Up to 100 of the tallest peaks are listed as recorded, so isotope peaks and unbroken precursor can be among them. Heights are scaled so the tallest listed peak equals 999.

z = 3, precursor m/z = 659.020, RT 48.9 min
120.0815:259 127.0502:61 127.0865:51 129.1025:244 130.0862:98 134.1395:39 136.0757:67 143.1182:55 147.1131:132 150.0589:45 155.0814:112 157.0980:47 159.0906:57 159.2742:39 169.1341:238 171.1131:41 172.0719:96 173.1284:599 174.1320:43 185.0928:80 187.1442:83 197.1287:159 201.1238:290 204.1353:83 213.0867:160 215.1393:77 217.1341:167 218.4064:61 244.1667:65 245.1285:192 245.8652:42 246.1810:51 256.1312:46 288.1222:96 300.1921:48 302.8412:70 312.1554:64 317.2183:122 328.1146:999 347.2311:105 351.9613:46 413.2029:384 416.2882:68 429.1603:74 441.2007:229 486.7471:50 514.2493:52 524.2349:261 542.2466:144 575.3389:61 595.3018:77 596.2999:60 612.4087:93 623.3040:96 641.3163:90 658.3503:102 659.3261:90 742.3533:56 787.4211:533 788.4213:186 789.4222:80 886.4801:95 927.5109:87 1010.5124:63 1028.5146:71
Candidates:
  SLVANPSHLEAEDPVVLGK	0.90
PTMs: none
Intensity explained: 26%
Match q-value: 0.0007
Specificity: one end was not made by the enzyme
Residues the ladder does not order: S1-L2, A4-E10, A11-D13, P14-V15
Labelled peaks:
ion	m/z
y1	147.1131
y2	204.1353
y3	317.2183
y4	416.2882
y6	612.4087
y9	927.5109
b2	201.1238
b3	300.1921
y1-H2O	129.1025
y1-NH3	130.0862
a2	173.1284
internal-DPV	312.1554
internal-EDPV	441.2007
a2+i	174.1320

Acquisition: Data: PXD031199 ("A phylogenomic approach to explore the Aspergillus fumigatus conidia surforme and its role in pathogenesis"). Sample details: material: conidial surface peptides (trypsin shaving); medium: potato dextrose agar. Enzyme: trypsin. Note that the instrument was Q Exactive HF.